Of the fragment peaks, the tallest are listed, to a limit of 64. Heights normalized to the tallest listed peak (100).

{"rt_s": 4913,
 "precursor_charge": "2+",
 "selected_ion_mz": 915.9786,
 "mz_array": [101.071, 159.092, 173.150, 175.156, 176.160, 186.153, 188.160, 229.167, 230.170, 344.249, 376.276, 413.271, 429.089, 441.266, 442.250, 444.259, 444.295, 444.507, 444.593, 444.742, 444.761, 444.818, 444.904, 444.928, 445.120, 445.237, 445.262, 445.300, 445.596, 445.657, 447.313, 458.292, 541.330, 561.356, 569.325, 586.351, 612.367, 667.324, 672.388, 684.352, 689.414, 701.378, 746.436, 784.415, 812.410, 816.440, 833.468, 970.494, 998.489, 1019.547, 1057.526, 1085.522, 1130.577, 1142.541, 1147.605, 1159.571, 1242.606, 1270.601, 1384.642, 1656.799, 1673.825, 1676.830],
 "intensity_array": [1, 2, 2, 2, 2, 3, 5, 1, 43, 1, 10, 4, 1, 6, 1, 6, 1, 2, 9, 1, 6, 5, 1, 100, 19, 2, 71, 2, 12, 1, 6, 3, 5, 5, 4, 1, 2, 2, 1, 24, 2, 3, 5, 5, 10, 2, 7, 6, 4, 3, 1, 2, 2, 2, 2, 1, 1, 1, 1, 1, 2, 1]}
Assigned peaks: 230.170 whole tag; 684.352 b4; 376.276 y1; 812.410 b5; 833.468 y6; 447.313 y2; 441.266 b2; 970.494 a6; 561.356 y3; 784.415 a5; 746.436 y5; 541.330 a3; 413.271 a2; 569.325 b3; 998.489 b6; 1019.547 y7; 159.092 imm W; 1085.522 b7; 667.324 b4-NH3; 689.414 y4; 1147.605 y8; 1130.577 y8-NH3; 1142.541 b8; 816.440 y6-NH3; 1384.642 b10; 1270.601 b9; 672.388 y4-NH3; 1242.606 a9; 101.071 imm Q; 1057.526 a7
Sequence: [TMT6plex]-PNQDQWSGQNAK[TMT6plex]
Conf.: 99%
Not ruled out: none close
Mods: a TMT 6/10/11-plex tag on the N-terminus and a TMT 6/10/11-plex tag on K12
Calculated mass: 1829.9426 Da
Error: +0.0 ppm
Share of listed intensity explained: 38%
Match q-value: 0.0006
Source protein: Semenogelin-2 (SEMG2, Q02383)
Species: Homo sapiens
Precursor neutral mass: 1829.943 Da
Stretches of unproven order: P1-N2

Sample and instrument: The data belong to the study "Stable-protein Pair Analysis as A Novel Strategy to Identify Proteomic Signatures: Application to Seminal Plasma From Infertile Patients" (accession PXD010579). The sample comes from Homo sapiens. Recorded for this sample: material: seminal plasma. Cleavage enzyme: trypsin. The fragmentation method was HCD, and the measurements were made on LTQ Orbitrap Velos.